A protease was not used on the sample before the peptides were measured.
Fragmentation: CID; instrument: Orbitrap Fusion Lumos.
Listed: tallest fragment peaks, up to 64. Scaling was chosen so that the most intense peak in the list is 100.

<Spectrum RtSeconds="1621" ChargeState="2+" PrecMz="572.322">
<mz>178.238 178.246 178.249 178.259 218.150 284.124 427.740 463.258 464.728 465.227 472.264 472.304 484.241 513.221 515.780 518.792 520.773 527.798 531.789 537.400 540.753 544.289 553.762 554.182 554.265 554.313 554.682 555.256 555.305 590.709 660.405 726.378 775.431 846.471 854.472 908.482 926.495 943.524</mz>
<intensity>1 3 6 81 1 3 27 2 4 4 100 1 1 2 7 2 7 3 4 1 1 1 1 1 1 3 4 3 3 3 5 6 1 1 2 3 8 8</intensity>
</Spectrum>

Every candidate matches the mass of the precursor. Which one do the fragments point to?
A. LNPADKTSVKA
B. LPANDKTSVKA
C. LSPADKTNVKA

C - LSPADKTNVKA.

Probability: 0.99
Annotated peaks:
  218.150 y2
  284.124 int(PAD)
  463.258 y9-H2O++
  472.264 y9++
  484.241 b5
  515.780 y10++
  518.792 b10-H2O++
  527.798 b10++
  660.405 y6
  775.431 y7
  846.471 y8
  908.482 b9-H2O
  926.495 b9
  943.524 y9